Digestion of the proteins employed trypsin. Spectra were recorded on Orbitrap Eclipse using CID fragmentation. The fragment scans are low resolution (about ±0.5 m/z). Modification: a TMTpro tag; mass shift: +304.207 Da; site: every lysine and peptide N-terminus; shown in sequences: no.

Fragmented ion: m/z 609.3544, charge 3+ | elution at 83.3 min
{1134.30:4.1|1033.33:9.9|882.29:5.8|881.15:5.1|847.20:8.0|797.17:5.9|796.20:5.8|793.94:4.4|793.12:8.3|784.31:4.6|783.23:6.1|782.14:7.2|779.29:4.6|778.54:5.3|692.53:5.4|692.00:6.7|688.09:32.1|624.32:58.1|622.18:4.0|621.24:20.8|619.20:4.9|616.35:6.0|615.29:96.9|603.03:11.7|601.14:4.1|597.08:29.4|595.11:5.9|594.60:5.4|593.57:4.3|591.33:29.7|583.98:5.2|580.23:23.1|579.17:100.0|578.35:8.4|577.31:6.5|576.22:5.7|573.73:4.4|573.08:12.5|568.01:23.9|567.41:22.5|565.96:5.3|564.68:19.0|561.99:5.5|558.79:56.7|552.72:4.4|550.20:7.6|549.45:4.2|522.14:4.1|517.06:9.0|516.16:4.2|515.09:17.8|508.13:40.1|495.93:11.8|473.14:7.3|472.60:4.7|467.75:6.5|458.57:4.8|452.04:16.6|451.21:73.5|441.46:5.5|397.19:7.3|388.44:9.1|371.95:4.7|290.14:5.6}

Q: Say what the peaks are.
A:
451.21  y1 +K
579.17  y2 +Q
793.12  y4 +TL
621.24  b3 +NTT
847.20  b5 +PE
467.75  b6 2+ +S
1033.33  b7 +V
517.06  b7 2+
1134.30  b8 +T
568.01  b8 2+
624.32  b9 2+ +L
688.09  b10 2+ +Q
508.13  b7-H2O 2+
558.79  b8-H2O 2+
615.29  b9-H2O 2+
603.03  y8 2+ or b3-H2O
452.04  y1 M+1
580.23  y2 M+1
622.18  b3 M+1
793.94  y4 M+1

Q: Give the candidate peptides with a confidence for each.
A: NTTPESVTLQK, 99%